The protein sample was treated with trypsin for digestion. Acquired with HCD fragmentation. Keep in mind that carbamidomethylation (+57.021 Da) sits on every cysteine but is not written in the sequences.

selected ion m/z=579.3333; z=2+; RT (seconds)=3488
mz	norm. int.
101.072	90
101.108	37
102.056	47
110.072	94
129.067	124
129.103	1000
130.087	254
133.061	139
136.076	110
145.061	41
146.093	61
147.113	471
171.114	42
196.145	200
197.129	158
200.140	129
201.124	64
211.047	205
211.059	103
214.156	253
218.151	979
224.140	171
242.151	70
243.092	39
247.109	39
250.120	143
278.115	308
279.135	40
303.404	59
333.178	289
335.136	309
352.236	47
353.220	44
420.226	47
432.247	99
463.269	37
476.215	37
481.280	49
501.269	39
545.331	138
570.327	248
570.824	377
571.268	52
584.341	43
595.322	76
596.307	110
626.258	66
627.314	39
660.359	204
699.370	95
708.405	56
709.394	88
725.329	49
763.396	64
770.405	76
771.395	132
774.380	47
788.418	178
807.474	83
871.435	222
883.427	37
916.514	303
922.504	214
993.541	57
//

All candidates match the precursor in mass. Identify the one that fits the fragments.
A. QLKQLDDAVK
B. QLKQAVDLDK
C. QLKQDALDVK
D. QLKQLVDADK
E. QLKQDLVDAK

The answer is QLKQDLVDAK, option E.

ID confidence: firm
Assignments:
mz,ion
147.113,y(1) +K
218.151,y(2) +A
333.178,y(3) +D
432.247,y(4) +V
545.331,y(5) +L
660.359,y(6) +D
788.418,y(7) +Q
916.514,y(8) +K
242.151,b(2) +QL
129.103,y(1)-H2O
130.087,y(1)-NH3
200.140,y(2)-H2O
201.124,y(2)-NH3
770.405,y(7)-H2O
771.395,y(7)-NH3
224.140,b(2)-H2O
352.236,b(3)-H2O
353.220,b(3)-NH3
481.280,b(4)-NH3
595.322,b(5)-H2O
596.307,b(5)-NH3
708.405,b(6)-H2O
709.394,b(6)-NH3
807.474,b(7)-H2O
922.504,b(8)-H2O
993.541,b(9)-H2O
101.072,a(1)
214.156,a(2)
570.327,parent-H2O 2+
570.824,parent-NH3 2+
101.108,immonium K